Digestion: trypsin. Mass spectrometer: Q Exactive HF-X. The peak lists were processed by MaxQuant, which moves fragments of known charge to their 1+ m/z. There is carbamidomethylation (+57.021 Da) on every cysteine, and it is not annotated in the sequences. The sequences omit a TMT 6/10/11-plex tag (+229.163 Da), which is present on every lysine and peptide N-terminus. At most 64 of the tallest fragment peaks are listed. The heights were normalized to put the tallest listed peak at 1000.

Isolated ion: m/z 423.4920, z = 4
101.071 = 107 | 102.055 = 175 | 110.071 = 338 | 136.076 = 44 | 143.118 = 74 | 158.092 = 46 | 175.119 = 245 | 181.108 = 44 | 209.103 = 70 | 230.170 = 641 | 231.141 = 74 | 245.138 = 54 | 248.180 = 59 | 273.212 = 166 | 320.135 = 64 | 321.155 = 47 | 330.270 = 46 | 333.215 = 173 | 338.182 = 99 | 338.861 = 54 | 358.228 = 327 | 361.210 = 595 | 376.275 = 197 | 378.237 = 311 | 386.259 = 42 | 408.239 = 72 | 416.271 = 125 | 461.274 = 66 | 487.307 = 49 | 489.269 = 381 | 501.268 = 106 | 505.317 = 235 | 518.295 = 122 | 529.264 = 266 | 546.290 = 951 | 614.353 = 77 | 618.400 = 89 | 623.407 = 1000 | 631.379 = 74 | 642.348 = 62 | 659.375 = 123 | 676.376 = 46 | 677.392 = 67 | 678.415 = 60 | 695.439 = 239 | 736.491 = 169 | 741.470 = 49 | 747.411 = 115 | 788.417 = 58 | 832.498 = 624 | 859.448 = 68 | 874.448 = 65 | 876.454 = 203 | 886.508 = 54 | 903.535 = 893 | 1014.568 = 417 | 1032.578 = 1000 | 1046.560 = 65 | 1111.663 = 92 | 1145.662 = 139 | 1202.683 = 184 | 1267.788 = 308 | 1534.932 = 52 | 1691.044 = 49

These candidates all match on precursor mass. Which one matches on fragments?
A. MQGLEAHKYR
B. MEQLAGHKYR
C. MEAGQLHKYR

A
Matched b and y ions by option: 15 for A, 7 for B and 7 for C.

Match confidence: high, 99%
What each peak is: 101.071 is immonium Q; 102.055 is immonium E; 110.071 is immonium H; 136.076 is immonium Y; 158.092 is y1-NH3; 175.119 is y1; 181.108 is int. AH-CO; 209.103 is int. AH; 230.170 is tag ion; 321.155 is y2-NH3; 333.215 is a1; 338.182 is y2; 361.210 is b1; 408.239 is y4-NH3 2+; 461.274 is a2; 489.269 is b2; 518.295 is a3; 529.264 is b3-NH3; 546.290 is b3; 631.379 is a4; 642.348 is b4-NH3; 659.375 is b4; 677.392 is b8 2+; 678.415 is y3-NH3; 695.439 is y3; 788.417 is b5; 832.498 is y4; 859.448 is b6; 886.508 is y5-NH3; 903.535 is y5; 1014.568 is y6-H2O; 1032.578 is y6; 1145.662 is y7; 1202.683 is y8